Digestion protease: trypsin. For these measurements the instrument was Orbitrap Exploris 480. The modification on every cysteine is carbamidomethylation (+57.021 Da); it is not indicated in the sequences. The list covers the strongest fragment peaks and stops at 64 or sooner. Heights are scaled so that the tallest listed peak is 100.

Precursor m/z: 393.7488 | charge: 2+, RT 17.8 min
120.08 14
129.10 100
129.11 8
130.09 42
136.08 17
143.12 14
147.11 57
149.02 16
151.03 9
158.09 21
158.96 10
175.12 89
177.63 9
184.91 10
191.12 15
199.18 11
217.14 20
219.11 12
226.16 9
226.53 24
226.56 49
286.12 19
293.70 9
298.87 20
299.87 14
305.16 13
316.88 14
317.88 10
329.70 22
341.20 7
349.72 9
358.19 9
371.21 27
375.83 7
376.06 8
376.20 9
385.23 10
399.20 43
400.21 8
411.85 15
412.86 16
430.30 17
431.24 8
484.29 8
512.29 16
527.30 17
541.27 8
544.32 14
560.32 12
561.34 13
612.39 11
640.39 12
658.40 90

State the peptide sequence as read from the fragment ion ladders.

Neutral mass 785.483 Da (precursor m/z 393.7488, 2+).

y ladder as read from the C-terminus, with water plus a proton (19.018) as the base:
y1 147.11: +128.09 = K
y? 430.30: +283.19 = residues left unassigned
y? 561.34: +131.04 = M
y? 658.40: +97.06 = P
End of the y ladder to MH+: 128.09 = K

b series | from N-terminus | start H+ (1.007):
b2 226.16: +225.15 = possibly K + P
b? 527.30: +301.14 = residues left unassigned
b? 640.39: +113.09 = L/I
Remaining mass between the last b ion and MH+ - H2O: 128.09 = K

b 527.30 plus y 430.30 differs from the neutral mass plus two protons by 170.10 = possibly A + V, or G + L/I

Putting the steps together: KPM[gap 170.10]LK. This is not a full sequence. Any L could be I.

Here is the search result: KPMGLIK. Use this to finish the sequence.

- GL: calculated 170.106, observed 170.10
Whole peptide: calculated 785.483 Da, measured 785.483.

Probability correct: 0.95
Assignments:
129.10  y1-18
130.09  y1-17
147.11  y1
226.16  b2
286.12  int PMG
329.70  y6^2
385.23  prec-17^2
399.20  int PMGL
430.30  y4
512.29  int PMGLI
527.30  b5
544.32  y5-17
561.34  y5
612.39  a6
640.39  b6
658.40  y6